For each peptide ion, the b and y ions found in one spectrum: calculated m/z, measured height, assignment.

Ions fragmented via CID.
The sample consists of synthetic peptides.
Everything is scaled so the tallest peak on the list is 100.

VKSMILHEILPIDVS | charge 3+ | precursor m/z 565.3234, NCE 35
205.118	2	y2
223.625	1	b4^2
228.171	1	b2
280.167	1	b5^2
315.203	1	b3
320.145	1	y3
405.239	1	b7^2
433.229	1	y4
446.243	1	b4
469.760	1	b8^2
511.779	1	y9^2
526.302	1	b9^2
559.327	1	b5
582.844	5	b10^2
631.370	1	b11^2
643.366	1	y6
672.411	1	b6
687.913	8	b12^2
690.384	1	y12^2
733.900	1	y13^2
745.426	100	b13^2
756.450	1	y7
794.960	32	b14^2
809.470	1	b7
885.493	1	y8
938.513	1	b8
1051.597	1	b9
1164.681	1	b10

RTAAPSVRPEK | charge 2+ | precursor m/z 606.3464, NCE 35
258.156	1	b2
276.155	1	y2
329.193	1	b3
373.208	8	y3
400.230	3	b4
406.735	3	y7^2
420.246	39	b8^2
442.253	1	y8^2
468.772	5	b9^2
477.772	5	y9^2
497.283	2	b5
528.296	1	y10^2
529.309	1	y4
533.294	100	b10^2
584.315	14	b6
628.378	1	y5
683.383	5	b7
715.410	1	y6
812.462	7	y7
839.485	4	b8
883.500	3	y8
954.537	4	y9
1055.584	12	y10
1065.580	1	b10

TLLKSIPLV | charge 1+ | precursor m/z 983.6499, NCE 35
328.223	5	y3
441.307	1	y4
456.318	5	b4
528.339	2	y5
543.350	10	b5
656.434	100	y6
753.487	3	b7
769.518	4	y7
866.571	12	b8
882.602	1	y8

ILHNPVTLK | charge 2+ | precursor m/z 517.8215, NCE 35
147.113	1	y1
227.175	3	b2
260.197	1	y2
279.186	1	y5^2
288.169	1	b5^2
336.208	1	y6^2
361.245	3	y3
364.234	11	b3
388.227	1	b7^2
404.737	100	y7^2
460.313	1	y4
461.279	15	y8^2
478.277	6	b4
557.366	11	y5
575.330	1	b5
671.409	19	y6
674.398	2	b6
775.446	2	b7
808.468	19	y7
888.530	4	b8
921.552	1	y8

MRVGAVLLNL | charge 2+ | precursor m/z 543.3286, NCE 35
246.145	27	y2
258.142	1	b5^2
288.149	5	b2
307.676	1	b6^2
359.229	14	y3
364.218	3	b7^2
387.217	1	b3
420.760	20	b8^2
444.239	1	b4
472.313	16	y4
477.808	100	y9^2
515.276	11	b5
571.381	3	y5
614.344	30	b6
642.419	1	y6
699.440	1	y7
727.428	41	b7
798.508	5	y8
840.512	65	b8
954.555	6	b9
954.609	6	y9

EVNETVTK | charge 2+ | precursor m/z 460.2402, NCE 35
147.113	1	y1
229.118	24	b2
248.160	1	y2
289.163	1	y5^2
343.161	1	b3
346.185	3	y6^2
347.229	1	y3
448.277	1	y4
472.204	2	b4
573.251	1	b5
577.319	2	y5
672.320	1	b6
691.362	100	y6
773.368	2	b7
790.430	1	y7

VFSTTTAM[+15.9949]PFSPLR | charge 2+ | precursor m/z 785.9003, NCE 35
247.144	2	b2
288.203	1	y2
334.176	1	b3
385.256	21	y3
432.226	1	y7^2
435.224	1	b4
467.744	1	y8^2
472.288	23	y4
518.268	5	y9^2
536.271	3	b5
568.792	2	y10^2
619.316	11	y11^2
619.356	11	y5
637.319	4	b6
662.832	19	y12^2
708.356	7	b7
716.409	100	y6
736.366	5	y13^2
855.392	21	b8
863.444	39	y7
934.482	29	y8
952.444	1	b9
1035.529	27	y9
1099.513	8	b10
1136.577	12	y10
1186.545	10	b11
1237.625	4	y11
1283.598	1	b12
1324.657	8	y12
1396.682	3	b13

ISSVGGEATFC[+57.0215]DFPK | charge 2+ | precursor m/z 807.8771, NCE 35
244.166	6	y2
288.155	2	b3
387.224	4	b4
391.234	13	y3
444.245	6	b5
493.226	4	y8^2
501.267	4	b6
506.261	11	y4
586.258	5	y10^2
614.769	10	y11^2
630.309	8	b7
664.303	19	y12^2
666.292	35	y5
701.346	12	b8
707.819	39	y13^2
751.335	16	y14^2
802.394	1	b9
813.360	20	y6
914.408	62	y7
949.463	6	b10
985.445	66	y8
1109.493	4	b11
1114.487	19	y9
1171.509	48	y10
1224.520	21	b12
1228.530	100	y11
1327.599	9	y12
1371.589	14	b13
1414.631	6	y13
1468.641	3	b14
1501.663	1	y14

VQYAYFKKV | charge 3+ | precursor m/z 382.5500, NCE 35
118.086	1	y1
228.134	15	b2
246.181	2	y2
261.176	1	y4^2
342.708	2	y5^2
374.276	1	y3
378.226	1	y6^2
391.198	1	b3
459.758	100	y7^2
462.235	1	b4
521.345	2	y4
523.787	46	y8^2
625.298	1	b5
684.408	2	y5
755.445	1	y6
900.461	1	b7

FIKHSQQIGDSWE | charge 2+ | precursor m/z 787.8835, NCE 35
261.160	3	b2
334.140	16	y2
371.206	6	b6^2
389.255	6	b3
421.172	11	y3
435.235	2	b7^2
520.288	5	b9^2
526.314	9	b4
536.199	3	y4
577.801	30	b10^2
593.220	19	y5
613.346	20	b5
621.317	15	b11^2
657.807	29	y11^2
706.304	39	y6
714.349	82	y12^2
714.357	82	b12^2
741.404	27	b6
834.363	13	y7
869.463	35	b7
962.421	11	y8
982.547	100	b8
1039.568	15	b9
1049.453	9	y9
1154.595	76	b10
1186.512	32	y10
1241.627	27	b11
1314.607	13	y11
1427.691	1	y12
1427.707	1	b12

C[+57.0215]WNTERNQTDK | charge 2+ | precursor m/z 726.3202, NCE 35
262.140	25	y2
303.148	2	y5^2
347.117	28	b2
363.187	18	y3
424.179	2	b6^2
461.160	23	b3
481.201	4	b7^2
491.246	4	y4
496.244	3	y8^2
545.230	21	b8^2
553.265	21	y9^2
562.208	7	b4
595.754	18	b9^2
605.289	27	y5
646.305	32	y10^2
653.267	15	b10^2
691.250	21	b5
761.390	43	y6
847.352	23	b6
890.433	11	y7
961.394	17	b7
991.480	39	y8
1089.453	50	b8
1105.523	50	y9
1190.501	33	b9
1291.603	2	y10
1305.528	100	b10

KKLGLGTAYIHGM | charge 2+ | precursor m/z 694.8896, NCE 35
207.080	1	y2
257.197	3	b2
299.208	1	b6^2
344.139	20	y3
346.165	5	y6^2
349.732	1	b7^2
370.281	4	b3
385.250	1	b8^2
425.200	1	y8^2
427.303	2	b4
457.223	6	y4
510.253	2	y10^2
523.324	2	b10^2
540.387	10	b5
591.853	100	b11^2
597.408	7	b6
620.286	29	y5
620.364	29	b12^2
630.842	52	y12^2
698.456	1	b7
769.493	5	b8
792.371	4	y7
849.392	17	y8
932.556	9	b9
962.476	4	y9
1019.498	17	y10
1045.641	31	b10
1132.582	26	y11
1182.699	1	b11
1239.721	1	b12
1260.677	3	y12

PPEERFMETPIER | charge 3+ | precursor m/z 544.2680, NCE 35
175.119	2	y1
195.113	1	b2
209.126	1	y3^2
257.653	3	y4^2
304.162	1	y2
305.153	1	b5^2
308.177	1	y5^2
324.155	1	b3
378.687	1	b6^2
417.246	1	y3
438.218	1	y7^2
444.208	1	b7^2
453.198	1	b4
508.729	4	b8^2
514.298	9	y4
559.253	3	b9^2
589.803	3	y9^2
607.779	1	b10^2
609.299	1	b5
615.346	5	y5
654.324	7	y10^2
664.321	2	b11^2
718.846	14	y11^2
728.842	7	b12^2
744.389	2	y6
756.367	1	b6
767.372	100	y12^2
875.429	1	y7
887.408	1	b7
1016.451	1	b8
1022.498	1	y8
1117.498	1	b9
1178.599	1	y9
1214.551	1	b10
1327.635	1	b11
1436.684	1	y11

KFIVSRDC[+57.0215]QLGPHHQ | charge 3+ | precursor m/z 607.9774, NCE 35
195.131	1	b3^2
211.101	1	y3^2
276.171	2	b2
284.135	3	y2
288.138	1	y5^2
288.181	1	b5^2
344.680	1	y6^2
366.232	1	b6^2
389.255	1	b3
408.709	1	y7^2
421.194	1	y3
423.745	2	b7^2
488.323	3	b4
488.725	3	y8^2
503.761	1	b8^2
518.247	4	y4
546.238	2	y9^2
567.790	3	b9^2
575.268	9	y5
575.355	9	b5
624.289	2	y10^2
624.332	2	b10^2
652.843	1	b11^2
667.805	11	y11^2
688.353	3	y6
701.369	4	b12^2
717.339	17	y12^2
731.456	1	b6
769.898	19	b13^2
773.881	46	y13^2
816.411	3	y7
838.428	31	b14^2
846.483	5	b7
847.415	100	y14^2
976.442	1	y8
1006.514	1	b8
1091.469	1	y9
1247.570	1	y10
1247.656	1	b10
1538.790	1	b13